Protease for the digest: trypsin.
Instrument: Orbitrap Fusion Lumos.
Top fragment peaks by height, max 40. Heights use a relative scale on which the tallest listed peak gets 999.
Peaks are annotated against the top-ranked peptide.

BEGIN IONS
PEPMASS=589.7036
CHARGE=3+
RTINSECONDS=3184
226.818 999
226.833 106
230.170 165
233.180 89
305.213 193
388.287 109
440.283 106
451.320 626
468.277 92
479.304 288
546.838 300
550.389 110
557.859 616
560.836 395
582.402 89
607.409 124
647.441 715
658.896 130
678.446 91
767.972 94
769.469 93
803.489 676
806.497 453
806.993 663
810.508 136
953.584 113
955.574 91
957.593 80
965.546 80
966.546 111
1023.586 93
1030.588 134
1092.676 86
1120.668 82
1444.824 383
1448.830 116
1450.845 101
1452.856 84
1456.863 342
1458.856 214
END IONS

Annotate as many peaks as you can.
451.32 is y1 | 550.39 is y2 | 647.44 is y3 | 810.51 is y4 | 1030.59 is y6 | 957.59 is b3 | 479.30 is b3++ | 1120.67 is b4 | 560.84 is b4++ | 658.90 is b6++ | 1092.68 is a4 | 305.21 is whole tag

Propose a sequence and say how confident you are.
[TMTpro]-K[TMTpro]YGYPVK[TMTpro]
Confidence: very high, 99%

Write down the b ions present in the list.
b3, b4 and b6.

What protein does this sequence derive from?
Peptide deformylase (def, Q6MJL6), residues 178 to 184.